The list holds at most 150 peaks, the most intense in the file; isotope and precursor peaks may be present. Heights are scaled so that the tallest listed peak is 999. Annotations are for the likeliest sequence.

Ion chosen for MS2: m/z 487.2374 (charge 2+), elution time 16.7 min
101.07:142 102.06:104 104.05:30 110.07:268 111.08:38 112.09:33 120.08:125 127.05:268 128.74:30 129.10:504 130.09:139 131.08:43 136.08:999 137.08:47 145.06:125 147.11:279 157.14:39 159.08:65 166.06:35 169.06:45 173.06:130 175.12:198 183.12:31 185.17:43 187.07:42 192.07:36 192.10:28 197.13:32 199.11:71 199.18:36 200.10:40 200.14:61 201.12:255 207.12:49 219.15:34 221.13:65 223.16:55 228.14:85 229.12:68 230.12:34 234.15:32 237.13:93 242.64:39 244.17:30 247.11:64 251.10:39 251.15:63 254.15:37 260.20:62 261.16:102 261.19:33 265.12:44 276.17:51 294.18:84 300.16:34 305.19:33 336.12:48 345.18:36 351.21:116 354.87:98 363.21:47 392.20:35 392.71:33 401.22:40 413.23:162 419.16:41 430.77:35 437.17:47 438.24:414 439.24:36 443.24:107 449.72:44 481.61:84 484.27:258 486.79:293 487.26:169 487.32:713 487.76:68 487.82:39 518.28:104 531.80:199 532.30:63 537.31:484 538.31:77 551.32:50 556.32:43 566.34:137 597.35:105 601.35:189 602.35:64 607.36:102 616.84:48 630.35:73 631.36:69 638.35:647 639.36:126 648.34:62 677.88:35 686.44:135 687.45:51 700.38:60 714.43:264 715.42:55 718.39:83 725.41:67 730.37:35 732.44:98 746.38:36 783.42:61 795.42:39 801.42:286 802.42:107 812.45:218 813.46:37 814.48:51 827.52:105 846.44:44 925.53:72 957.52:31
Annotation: 147.11 y1 | 294.18 y2 | 351.21 y3 | 438.24 y4 | 537.31 y5 | 638.35 y6 | 801.42 y7 | 401.22 y7^2 | 173.06 b2 | 336.12 b3 | 437.17 b4 | 129.10 y1-H2O | 130.09 y1-NH3 | 276.17 y2-H2O | 783.42 y7-H2O | 392.20 y7-H2O^2 | 449.72 y8-H2O^2 | 419.16 b4-H2O | 145.06 a2 | 345.18 int TVSG | 120.08 imm F | 136.08 imm Y | 137.08 imm Y M+1 | 392.71 y7-H2O^2 M+1 | 439.24 y4 M+1 | 538.31 y5 M+1 | 639.36 y6 M+1 | 802.42 y7 M+1
Peptide candidates: {"GDYTVSGFK": "near certain, 99%"}
Mods: none; Intensity explained: 39%; Backbone bonds with an ion: 7 of 8; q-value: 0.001; Taxon: Acididesulfobacillus acetoxydans; Peptide ends: one end was not made by the enzyme; Residues the ladder does not order: G1-D2

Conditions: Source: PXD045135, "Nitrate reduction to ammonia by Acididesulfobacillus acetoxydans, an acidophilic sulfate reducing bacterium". Sampled organism(s): Acididesulfobacillus acetoxydans. Digestion of the proteins employed trypsin. Setup: Orbitrap Exploris 480, HCD.